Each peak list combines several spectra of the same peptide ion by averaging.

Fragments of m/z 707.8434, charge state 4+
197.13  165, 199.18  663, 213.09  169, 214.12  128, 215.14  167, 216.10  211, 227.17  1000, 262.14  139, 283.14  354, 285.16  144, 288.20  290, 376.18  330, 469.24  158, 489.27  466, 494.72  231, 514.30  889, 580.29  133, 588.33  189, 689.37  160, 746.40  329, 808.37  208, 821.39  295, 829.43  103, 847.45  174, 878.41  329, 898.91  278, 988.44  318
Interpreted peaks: y2 = 262.14; b3 = 285.16; y3 = 376.18; b5-18 = 469.24; y4 = 489.27; y5 = 588.33; y6 = 689.37; y7 = 746.40; y8 = 847.45
First choice: AVNTTLN(+0.98)GGEQWMHEGAIATGTVINDK
Confidence: fairly confident, 90%
PTMs: deamidation on N7 | Calculated monoisotopic mass: 2827.3447 Da | Matched intensity: 26% | Species: Escherichia coli

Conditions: Organism: Escherichia coli. The peptide ions were fragmented by HCD.